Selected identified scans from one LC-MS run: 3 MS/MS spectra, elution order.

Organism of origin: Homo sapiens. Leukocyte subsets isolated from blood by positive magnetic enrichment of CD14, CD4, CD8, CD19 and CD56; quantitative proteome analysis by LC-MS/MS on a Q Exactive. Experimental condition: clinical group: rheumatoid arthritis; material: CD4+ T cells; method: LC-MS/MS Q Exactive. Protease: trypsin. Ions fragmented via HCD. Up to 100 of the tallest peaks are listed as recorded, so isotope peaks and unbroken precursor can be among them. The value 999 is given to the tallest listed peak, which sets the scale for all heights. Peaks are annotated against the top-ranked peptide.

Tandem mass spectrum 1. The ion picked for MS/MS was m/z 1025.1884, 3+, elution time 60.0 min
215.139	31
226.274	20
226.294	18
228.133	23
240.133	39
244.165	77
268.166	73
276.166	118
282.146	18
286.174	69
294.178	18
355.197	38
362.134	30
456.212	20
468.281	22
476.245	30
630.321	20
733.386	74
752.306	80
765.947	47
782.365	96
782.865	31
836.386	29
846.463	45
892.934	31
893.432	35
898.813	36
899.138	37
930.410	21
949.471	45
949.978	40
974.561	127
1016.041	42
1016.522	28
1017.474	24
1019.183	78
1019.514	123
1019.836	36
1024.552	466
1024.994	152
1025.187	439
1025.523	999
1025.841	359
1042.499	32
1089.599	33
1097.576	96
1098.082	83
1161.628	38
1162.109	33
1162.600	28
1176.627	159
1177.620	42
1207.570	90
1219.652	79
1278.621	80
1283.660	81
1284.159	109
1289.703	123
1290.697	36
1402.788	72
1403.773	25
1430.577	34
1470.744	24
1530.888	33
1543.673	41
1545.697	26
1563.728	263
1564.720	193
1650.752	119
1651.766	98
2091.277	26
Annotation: 276.17 -> y2, 362.13 -> b3-H2O, 476.25 -> y4, 733.39 -> y6, 752.31 -> b6, 765.95 -> y13++, 836.39 -> b13++, 846.46 -> y7, 892.93 -> b14++, 893.43 -> b14++ iso1, 898.81 -> y22+++, 949.47 -> b15++, 949.98 -> b15++ iso1, 974.56 -> y8, 1016.04 -> y17++, 1019.18 -> p-H2O+++, 1019.51 -> p-H2O+++ iso1, 1025.19 -> p+++, 1025.52 -> p+++ iso1, 1089.60 -> y9, 1097.58 -> y18++, 1098.08 -> y18++ iso1, 1161.63 -> y19++, 1162.11 -> b19-H2O++, 1176.63 -> y10, 1283.66 -> y21++, 1284.16 -> y21++ iso1, 1289.70 -> y11, 1290.70 -> y11 iso1, 1402.79 -> y12, 1430.58 -> b11, 1530.89 -> y13, 1543.67 -> b12
Peptide call: YSEKEDKYEEEIKLLSDKLKEAETR - 0.99
Modifications: none
Intensity explained: 54%
Organism: Homo sapiens
Order not fixed by the main ion series: Y1-E3, E5-D6, K20-E21, A22-E23, T24-R25

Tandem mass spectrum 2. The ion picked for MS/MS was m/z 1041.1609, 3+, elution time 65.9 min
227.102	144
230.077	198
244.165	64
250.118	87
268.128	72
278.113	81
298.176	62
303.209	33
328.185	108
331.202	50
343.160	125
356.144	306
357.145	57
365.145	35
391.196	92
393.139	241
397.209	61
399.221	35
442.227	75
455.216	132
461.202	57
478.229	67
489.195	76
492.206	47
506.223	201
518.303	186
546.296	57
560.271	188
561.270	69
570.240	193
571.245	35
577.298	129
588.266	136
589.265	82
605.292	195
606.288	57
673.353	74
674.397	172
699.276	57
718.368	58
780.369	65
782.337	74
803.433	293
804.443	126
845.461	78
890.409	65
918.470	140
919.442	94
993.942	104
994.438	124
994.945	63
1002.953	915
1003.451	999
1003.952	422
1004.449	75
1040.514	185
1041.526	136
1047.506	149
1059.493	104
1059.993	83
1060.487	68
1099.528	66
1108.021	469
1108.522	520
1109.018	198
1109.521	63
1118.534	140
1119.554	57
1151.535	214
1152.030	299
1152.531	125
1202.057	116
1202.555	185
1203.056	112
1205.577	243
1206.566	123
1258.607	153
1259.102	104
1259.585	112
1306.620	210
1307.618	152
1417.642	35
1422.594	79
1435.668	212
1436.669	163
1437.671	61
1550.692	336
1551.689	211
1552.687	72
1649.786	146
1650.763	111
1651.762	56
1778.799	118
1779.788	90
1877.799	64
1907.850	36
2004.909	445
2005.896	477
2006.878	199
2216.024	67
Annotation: 227.10 -> int. PE, 230.08 -> int. DN, 250.12 -> int. NY-CO, 278.11 -> int. NY, 298.18 -> int. SPL, 303.21 -> y2, 328.19 -> b3, 343.16 -> int. LDN, 356.14 -> int. PEE, 357.15 -> int. PEE iso1, 391.20 -> int. NYL, 393.14 -> int. DNY, 399.22 -> int. LTSP, 442.23 -> b4, 455.22 -> int. PEEV, 506.22 -> int. LDNY, 518.30 -> y4, 570.24 -> int. PEEVD, 571.25 -> int. PEEVD iso1, 577.30 -> a5, 588.27 -> b5-NH3, 589.27 -> b5-NH3 iso1, 605.29 -> b5, 674.40 -> y6, 718.37 -> b6, 803.43 -> y7, 804.44 -> y7 iso1, 918.47 -> y8, 993.94 -> y18-H2O++, 994.44 -> y18-H2O++ iso1, 994.95 -> y18-H2O++ iso2, 1002.95 -> y18++, 1003.45 -> y18++ iso1, 1003.95 -> y18++ iso2, 1004.45 -> y18++ iso3, 1047.51 -> y9, 1059.49 -> y19++, 1059.99 -> y19++ iso1, 1060.49 -> y19++ iso2, 1099.53 -> y20-NH3++, 1108.02 -> y20++, 1108.52 -> y20++ iso1, 1109.02 -> y20++ iso2, 1109.52 -> y20++ iso3, 1118.53 -> y10, 1151.54 -> y21++, 1152.03 -> y21++ iso1, 1152.53 -> y21++ iso2, 1202.06 -> y22++, 1202.56 -> y22++ iso1, 1203.06 -> y22++ iso2, 1205.58 -> y11, 1258.61 -> y23++, 1259.10 -> y23++ iso1, 1306.62 -> y12, 1307.62 -> y12 iso1, 1417.64 -> y13-H2O, 1435.67 -> y13, 1436.67 -> y13 iso1, 1437.67 -> y13 iso2, 1550.69 -> y14, 1551.69 -> y14 iso1, 1552.69 -> y14 iso2, 1649.79 -> y15, 1778.80 -> y16, 1779.79 -> y16 iso1, 1907.85 -> y17, 2004.91 -> y18, 2005.90 -> y18 iso1
Peptide call: VLDNYLTSPLPEEVDETSAEDEGVSQRK isolated at M+1 - 0.90
Modifications: none
Intensity explained: 83%
Organism: Homo sapiens
Order not fixed by the main ion series: V1-D3, G23-V24, S25-Q26, R27-K28

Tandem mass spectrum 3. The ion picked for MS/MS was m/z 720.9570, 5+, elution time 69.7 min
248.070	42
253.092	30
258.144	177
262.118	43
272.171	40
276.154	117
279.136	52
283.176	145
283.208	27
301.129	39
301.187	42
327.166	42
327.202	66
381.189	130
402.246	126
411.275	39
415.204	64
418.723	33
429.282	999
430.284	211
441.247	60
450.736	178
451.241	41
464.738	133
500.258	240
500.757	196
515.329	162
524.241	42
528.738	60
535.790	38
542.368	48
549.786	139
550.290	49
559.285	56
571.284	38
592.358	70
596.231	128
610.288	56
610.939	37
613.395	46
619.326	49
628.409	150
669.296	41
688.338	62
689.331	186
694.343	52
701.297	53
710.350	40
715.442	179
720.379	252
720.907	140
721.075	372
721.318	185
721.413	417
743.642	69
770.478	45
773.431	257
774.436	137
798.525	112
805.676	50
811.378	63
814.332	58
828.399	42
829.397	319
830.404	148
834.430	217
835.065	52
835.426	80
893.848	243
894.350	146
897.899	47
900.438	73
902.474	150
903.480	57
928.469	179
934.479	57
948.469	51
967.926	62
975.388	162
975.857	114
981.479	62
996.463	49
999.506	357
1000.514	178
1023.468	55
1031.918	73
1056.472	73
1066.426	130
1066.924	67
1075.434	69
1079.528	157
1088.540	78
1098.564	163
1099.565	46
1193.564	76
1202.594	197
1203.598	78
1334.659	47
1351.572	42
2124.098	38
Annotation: 253.09 -> int. DH, 283.18 -> int. PGK, 301.13 -> int. NW, 327.20 -> int. PTK, 381.19 -> b3, 415.20 -> b7++, 429.28 -> y4, 430.28 -> y4 iso1, 441.25 -> int. PTKN, 464.74 -> b8++, 500.26 -> b9++, 500.76 -> b9++ iso1, 542.37 -> y5, 549.79 -> b10++, 550.29 -> b10++ iso1, 613.40 -> y6, 619.33 -> int. PFGFVA, 773.43 -> y7, 774.44 -> y7 iso1, 811.38 -> b7-H2O, 829.40 -> b7, 830.40 -> b7 iso1, 902.47 -> y8, 903.48 -> y8 iso1, 928.47 -> b8, 981.48 -> b9-H2O, 996.46 -> b26+++, 999.51 -> b9, 1000.51 -> b9 iso1, 1088.54 -> y9, 1098.56 -> b10, 1099.57 -> b10 iso1, 1202.59 -> y10, 1203.60 -> y10 iso1
Peptide call: KDHPFGFVAVPTKNPDGTMNLMNWEC(+57.02)AIPGKK isolated at M+1 - 0.85; another sequence or form - 0.15
Modifications: carbamidomethylation on C26
Intensity explained: 45%
Organism: Homo sapiens
Order not fixed by the main ion series: K1-H3, P4-F7, P11-M22, P29-K32